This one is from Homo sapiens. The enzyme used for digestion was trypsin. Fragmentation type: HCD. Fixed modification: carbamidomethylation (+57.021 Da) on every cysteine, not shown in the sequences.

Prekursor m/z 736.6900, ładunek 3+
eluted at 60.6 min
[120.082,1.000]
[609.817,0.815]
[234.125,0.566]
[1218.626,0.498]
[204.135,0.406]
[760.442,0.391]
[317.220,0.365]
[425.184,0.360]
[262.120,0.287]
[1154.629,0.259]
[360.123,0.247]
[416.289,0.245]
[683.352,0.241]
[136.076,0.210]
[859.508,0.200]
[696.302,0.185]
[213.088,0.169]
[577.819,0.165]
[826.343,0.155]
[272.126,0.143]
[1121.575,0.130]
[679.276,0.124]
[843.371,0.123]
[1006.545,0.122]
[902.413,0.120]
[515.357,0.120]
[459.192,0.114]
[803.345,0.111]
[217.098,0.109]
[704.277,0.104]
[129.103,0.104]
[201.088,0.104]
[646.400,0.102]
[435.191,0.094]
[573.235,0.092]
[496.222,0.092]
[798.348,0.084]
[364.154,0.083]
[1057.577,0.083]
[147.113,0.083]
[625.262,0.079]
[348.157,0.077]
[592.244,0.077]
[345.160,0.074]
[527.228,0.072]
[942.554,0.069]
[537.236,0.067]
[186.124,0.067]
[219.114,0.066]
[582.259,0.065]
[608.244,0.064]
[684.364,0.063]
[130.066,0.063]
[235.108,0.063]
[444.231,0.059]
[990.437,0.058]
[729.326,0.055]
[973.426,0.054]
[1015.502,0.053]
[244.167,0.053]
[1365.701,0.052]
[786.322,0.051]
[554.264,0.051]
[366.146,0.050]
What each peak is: 147.113 = y(1) | 204.135 = y(2) | 317.220 = y(3) | 416.289 = y(4) | 515.357 = y(5) | 646.400 = y(6) | 760.442 = y(7) | 859.508 = y(8) | 1006.545 = y(9) | 1121.575 = y(10) | 1218.626 = y(11) | 609.817 = y(11) 2+ | 1365.701 = y(12) | 683.352 = y(12) 2+ | 262.120 = b(2) | 425.184 = b(3) | 496.222 = b(4) | 625.262 = b(5) | 696.302 = b(6) | 843.371 = b(7) | 990.437 = b(8) | 129.103 = y(1)-H2O | 186.124 = y(2)-H2O | 942.554 = y(9)-CH4SO | 1057.577 = y(10)-CH4SO | 1154.629 = y(11)-CH4SO | 577.819 = y(11)-CH4SO 2+ | 608.244 = b(5)-NH3 | 679.276 = b(6)-NH3 | 826.343 = b(7)-NH3 | 234.125 = a(2) | 201.088 = internal-AE | 213.088 = internal-PD | 219.114 = internal-AF | 235.108 = internal-YA | 272.126 = internal-AEA | 345.160 = internal-VNM | 348.157 = internal-EAF | 360.123 = internal-PDM[+15.9949] | 364.154 = internal-YAE | 435.191 = internal-YAEA | 444.231 = internal-VNMV | 459.192 = internal-PDM[+15.9949]V | 573.235 = internal-PDM[+15.9949]VN | 704.277 = internal-PDM[+15.9949]VNM | 120.082 = F immonium | 136.076 = Y immonium
What it could be:
#1 NFYAEAFFPDM[+15.9949]VNMVVLGK | 99%
Mods: oxidation on M11
Calculated mass: 2207.0431 Da
Share of listed intensity explained: 89%
Cleavages seen: 17 of 18
Taxon: Homo sapiens
Neutral mass: 2207.048 Da
Order not fixed by the main ion series: N1-F2